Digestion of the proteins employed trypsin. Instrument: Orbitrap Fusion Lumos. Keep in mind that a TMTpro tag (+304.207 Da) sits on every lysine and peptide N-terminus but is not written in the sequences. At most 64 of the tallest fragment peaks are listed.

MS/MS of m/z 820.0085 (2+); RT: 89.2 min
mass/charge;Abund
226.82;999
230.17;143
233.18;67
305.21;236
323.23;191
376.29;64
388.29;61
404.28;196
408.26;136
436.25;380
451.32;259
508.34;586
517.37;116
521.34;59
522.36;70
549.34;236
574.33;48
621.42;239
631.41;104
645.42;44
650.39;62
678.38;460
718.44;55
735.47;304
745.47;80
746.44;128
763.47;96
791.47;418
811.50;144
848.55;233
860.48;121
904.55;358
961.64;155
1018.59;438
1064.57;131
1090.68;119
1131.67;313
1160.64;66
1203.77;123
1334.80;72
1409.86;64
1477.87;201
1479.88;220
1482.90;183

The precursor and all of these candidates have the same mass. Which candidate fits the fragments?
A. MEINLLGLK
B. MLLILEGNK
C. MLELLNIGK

C - MLELLNIGK. b and y ions matched: 7 for A, 5 for B and 15 for C.

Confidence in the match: 0.99
Labelled peaks: intact tag 305.21; a1 408.26; b1 436.25; y1 451.32; y2 508.34; a2 521.34; b2 549.34; y3 621.42; a3 650.39; b3 678.38; y4-NH3 718.44; y4 735.47; a4 763.47; b4 791.47; prec-NH3^2 811.50; y5 848.55; b5 904.55; y6 961.64; b6 1018.59; y7 1090.68; b7 1131.67; y8 1203.77